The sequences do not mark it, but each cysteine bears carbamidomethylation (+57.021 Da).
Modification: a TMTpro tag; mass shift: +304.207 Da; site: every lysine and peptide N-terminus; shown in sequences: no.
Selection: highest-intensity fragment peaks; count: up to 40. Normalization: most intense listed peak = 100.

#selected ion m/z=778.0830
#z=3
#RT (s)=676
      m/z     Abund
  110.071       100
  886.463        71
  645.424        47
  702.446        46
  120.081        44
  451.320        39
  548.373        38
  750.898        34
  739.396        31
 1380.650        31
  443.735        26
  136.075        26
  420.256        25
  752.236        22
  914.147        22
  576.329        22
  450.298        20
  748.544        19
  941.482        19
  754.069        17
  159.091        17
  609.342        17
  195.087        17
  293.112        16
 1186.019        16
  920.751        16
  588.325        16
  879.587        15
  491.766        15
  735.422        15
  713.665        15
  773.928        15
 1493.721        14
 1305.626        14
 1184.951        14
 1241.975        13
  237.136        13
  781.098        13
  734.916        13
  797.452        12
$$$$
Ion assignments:
- immonium H, 110.071
- immonium F, 120.081
- immonium Y, 136.075
- internal HG, 195.087
- internal YE, 293.112
- y(5)(2+), 420.256
- y(1), 451.320
- y(2), 548.373
- b(3), 576.329
- y(3), 645.424
- y(4), 702.446
- b(4), 739.396
- b(5), 886.463
- b(9), 1380.650
- b(10), 1493.721
Likeliest peptide: DGVYFMYEALHGPPK 99%
Error: +2.3 ppm
Matched intensity: 57%
Bonds covered: 9 of 14
From protein: Adenylosuccinate synthetase isozyme 1 (ADSS1, Q8N142)
Residues: 234-248
Taxon: Homo sapiens
Order not fixed by the main ion series: D1-V3, M6-A9

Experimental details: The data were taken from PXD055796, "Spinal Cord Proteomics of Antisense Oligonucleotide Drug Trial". Source species: Homo sapiens. Recorded for this sample: run type: fraction series; material: spinal cord tissue; extract: high-pH reversed-phase peptide fraction; fraction: 06. Enzyme used for proteolysis: trypsin. Fragmentation: HCD; instrument: Orbitrap Astral.